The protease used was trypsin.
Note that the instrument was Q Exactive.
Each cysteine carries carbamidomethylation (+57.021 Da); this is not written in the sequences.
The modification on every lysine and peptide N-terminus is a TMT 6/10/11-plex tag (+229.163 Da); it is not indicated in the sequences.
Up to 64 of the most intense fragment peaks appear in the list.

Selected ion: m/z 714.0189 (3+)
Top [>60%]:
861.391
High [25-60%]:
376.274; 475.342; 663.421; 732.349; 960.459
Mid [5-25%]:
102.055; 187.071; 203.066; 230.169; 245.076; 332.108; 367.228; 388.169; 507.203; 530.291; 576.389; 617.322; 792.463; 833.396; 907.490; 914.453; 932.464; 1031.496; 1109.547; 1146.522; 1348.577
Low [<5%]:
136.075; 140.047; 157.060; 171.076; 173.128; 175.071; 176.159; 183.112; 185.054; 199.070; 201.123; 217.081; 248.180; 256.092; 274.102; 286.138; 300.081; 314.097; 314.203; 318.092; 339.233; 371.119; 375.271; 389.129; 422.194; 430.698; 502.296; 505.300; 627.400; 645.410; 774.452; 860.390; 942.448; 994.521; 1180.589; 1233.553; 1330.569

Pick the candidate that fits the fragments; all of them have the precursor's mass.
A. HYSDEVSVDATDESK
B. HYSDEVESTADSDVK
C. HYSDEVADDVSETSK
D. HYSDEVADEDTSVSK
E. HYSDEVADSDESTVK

Choice E (HYSDEVADSDESTVK). Tally of matched b and y ions: 8 for A, 9 for B, 12 for C, 12 for D and 19 for E.

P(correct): 99%
Peak assignments: 102.055: E immonium | 136.075: Y immonium | 173.128: int(TV-CO) | 175.071: int(SD-CO) | 183.112: int(TV-H2O) | 185.054: int(SD-H2O) | 187.071: int(AD) | 199.070: int(ES-H2O) | 201.123: int(TV) | 203.066: int(SD) | 217.081: int(ES) | 230.169: intact tag | 245.076: int(DE) | 256.092: int(ADS-H2O) | 274.102: int(ADS) | 286.138: int(VAD) | 300.081: int(DSD-H2O) | 314.097: int(SDE-H2O) | 318.092: int(DSD) | 332.108: int(SDE) | 339.233: a1 | 367.228: b1 | 376.274: y1 | 389.129: int(ADSD) | 422.194: b5-H2O 2+ | 475.342: y2 | 502.296: a2 | 530.291: b2 | 576.389: y3 | 617.322: b3 | 645.410: y4-H2O | 663.421: y4 | 732.349: b4 | 774.452: y5-H2O | 792.463: y5 | 833.396: a5 | 861.391: b5 | 907.490: y6 | 932.464: a6 | 942.448: b6-H2O | 960.459: b6 | 994.521: y7 | 1031.496: b7 | 1109.547: y8 | 1146.522: b8 | 1180.589: y9 | 1233.553: b9 | 1330.569: b10-H2O | 1348.577: b10